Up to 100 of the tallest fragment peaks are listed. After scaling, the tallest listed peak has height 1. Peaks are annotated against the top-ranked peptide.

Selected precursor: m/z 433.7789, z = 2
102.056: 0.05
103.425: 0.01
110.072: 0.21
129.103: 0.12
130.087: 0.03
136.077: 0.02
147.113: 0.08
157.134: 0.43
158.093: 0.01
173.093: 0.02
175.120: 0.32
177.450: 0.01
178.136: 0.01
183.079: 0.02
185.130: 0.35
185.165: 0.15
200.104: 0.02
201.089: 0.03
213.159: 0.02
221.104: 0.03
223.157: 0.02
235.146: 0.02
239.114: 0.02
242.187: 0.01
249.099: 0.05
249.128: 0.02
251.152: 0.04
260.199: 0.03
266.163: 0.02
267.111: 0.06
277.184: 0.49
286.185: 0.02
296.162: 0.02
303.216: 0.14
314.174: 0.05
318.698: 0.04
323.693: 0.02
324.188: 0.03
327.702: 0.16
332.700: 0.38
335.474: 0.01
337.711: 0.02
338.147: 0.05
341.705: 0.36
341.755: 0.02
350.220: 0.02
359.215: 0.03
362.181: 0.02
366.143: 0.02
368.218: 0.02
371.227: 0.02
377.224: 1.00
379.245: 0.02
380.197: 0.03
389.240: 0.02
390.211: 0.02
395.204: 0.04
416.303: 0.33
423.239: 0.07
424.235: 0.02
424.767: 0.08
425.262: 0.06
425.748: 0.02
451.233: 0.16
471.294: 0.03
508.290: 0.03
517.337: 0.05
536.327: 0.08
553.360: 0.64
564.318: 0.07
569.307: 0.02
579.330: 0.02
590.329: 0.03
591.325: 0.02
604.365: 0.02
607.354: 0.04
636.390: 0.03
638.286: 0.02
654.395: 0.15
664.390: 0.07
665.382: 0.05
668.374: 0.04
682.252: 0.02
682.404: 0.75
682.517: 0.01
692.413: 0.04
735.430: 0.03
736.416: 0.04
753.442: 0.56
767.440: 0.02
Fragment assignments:
- 110.07: imm(H)
- 327.70: y5++
- 185.17: a2
- 654.40: y5
- 129.10: y1-H2O
- 147.11: y1
- 425.26: prec-NH3++
- 102.06: imm(E)
- 517.34: y4
- 318.70: y5-H2O++
- 607.35: b5
- 260.20: y2
- 130.09: y1-NH3
- 636.39: y5-H2O
- 590.33: b5-NH3
- 389.24: y3
- 213.16: b2
- 350.22: b3
- 371.23: y3-H2O
- 242.19: y2-H2O
Peptide call: LVHKELK
Reliability: 90%
Could also be: none found
Monoisotopic mass: 865.5385 Da
Precursor error: +5.4 ppm
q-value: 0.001
Taxon: Acididesulfobacillus acetoxydans
Neutral mass: 865.543 Da

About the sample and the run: Sample species: Acididesulfobacillus acetoxydans. Sample details: strain: DSM 29876; material: cells; medium: anoxic basal medium with glycerol and yeast extract; time: mid-exponential phase; treatment: nitrate as electron acceptor (20 mM nitrate). The sample was digested using trypsin. Fragmentation was carried out by HCD, with Orbitrap Exploris 480 as the instrument.